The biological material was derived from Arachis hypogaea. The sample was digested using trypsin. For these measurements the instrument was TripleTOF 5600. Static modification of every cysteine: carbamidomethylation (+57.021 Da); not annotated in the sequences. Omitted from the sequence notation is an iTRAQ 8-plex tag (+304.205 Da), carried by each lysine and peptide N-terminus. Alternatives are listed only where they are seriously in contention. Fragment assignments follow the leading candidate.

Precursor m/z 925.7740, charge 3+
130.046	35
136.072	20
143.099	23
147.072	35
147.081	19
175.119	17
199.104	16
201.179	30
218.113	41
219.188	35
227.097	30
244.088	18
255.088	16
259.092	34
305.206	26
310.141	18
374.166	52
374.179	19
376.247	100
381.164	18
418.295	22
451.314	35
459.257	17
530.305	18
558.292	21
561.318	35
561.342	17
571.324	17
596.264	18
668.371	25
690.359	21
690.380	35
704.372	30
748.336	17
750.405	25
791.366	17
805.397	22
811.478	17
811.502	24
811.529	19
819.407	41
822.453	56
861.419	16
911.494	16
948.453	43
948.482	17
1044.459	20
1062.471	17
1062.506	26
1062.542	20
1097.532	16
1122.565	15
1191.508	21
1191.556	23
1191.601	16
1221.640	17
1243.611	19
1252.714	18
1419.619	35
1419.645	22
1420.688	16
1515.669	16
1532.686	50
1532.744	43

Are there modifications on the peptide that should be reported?
Negative.

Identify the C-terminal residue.
Glutamine (Q)

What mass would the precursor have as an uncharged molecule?
A neutral mass of 2774.300 Da follows from (m/z − 1.00728) × 3.

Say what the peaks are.
y2 +AQ (218.113), y6 (704.372), y7 +T (805.397), y11 (1243.611), b1 +A (376.247), b4 +GQE (690.380), b5 +E (819.407), b6 +E (948.453), b7 +N (1062.506), b8 +E (1191.556), b11 +GGN (1419.619), b12 +I (1532.686), b12-NH3 (1515.669), internal PEFLA (558.292)

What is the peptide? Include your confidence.
1) AGQEEENEGGNIFSGFTPEFLAQ | firm

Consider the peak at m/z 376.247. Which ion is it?
Assignment for m/z 376.247: b1, i.e. the first residue (A), charge 1+.

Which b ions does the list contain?
b1, b4, b5, b6, b7, b8, b11 and b12.